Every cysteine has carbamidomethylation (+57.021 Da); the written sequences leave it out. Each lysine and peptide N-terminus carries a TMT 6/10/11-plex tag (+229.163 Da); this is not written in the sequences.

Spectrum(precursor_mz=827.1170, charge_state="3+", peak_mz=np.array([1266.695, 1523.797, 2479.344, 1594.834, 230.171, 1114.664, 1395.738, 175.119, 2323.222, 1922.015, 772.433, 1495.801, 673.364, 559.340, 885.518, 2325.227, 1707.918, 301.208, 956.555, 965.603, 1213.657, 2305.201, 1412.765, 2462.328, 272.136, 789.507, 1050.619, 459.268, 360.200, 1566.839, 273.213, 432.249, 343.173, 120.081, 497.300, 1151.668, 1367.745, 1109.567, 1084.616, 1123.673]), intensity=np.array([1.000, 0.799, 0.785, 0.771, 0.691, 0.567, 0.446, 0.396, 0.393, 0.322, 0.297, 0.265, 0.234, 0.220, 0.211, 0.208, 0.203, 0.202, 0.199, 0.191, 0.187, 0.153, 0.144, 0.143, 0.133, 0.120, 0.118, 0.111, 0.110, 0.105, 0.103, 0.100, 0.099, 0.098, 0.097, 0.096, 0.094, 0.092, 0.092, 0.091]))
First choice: AMKGFGTDEQAIVDVVANR, 0.99
Modified residues: only the fixed ones | Formula: C102[13C]8H181N27[15N]2O33S | Calculated mass: 2478.3306 Da | Explained intensity: 80% | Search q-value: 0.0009 | From protein: Annexin A7 (ANXA7, P20073) | Protein's organism: Homo sapiens | Measured neutral mass: 2478.329 Da | Residues whose order the peaks leave open: G4-F5, A17-N18
Assigned peaks: b8 = 1266.695 | b10 = 1523.797 | parent = 2479.344 | b11 = 1594.834 | whole tag = 230.171 | b9 = 1395.738 | y1 = 175.119 | b14 = 1922.015 | y7 = 772.433 | a10 = 1495.801 | y6 = 673.364 | y8 = 885.518 | b12 = 1707.918 | b1 = 301.208 | y9 = 956.555 | y11 = 1213.657 | y2-NH3 = 272.136 | b3 = 789.507 | b6 = 1050.619 | y4 = 459.268 | y3 = 360.200 | a11 = 1566.839 | a1 = 273.213 | b2 = 432.249 | y3-NH3 = 343.173 | imm. F = 120.081 | b5^2 = 497.300 | b7 = 1151.668 | a9 = 1367.745 | y10 = 1084.616 | a7 = 1123.673

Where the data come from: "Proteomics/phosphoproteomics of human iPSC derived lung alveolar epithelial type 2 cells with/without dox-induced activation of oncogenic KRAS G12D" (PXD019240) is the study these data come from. The sample analysed here came from Homo sapiens. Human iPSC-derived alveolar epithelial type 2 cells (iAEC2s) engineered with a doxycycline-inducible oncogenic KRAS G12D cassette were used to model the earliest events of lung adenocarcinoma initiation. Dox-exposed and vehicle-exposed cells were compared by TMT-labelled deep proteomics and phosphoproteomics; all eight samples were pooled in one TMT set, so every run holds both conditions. Cleaved with trypsin. Instrument of acquisition: Q Exactive HF-X. Fragment m/z values are singly charged equivalents where a charge could be assigned, and as recorded otherwise.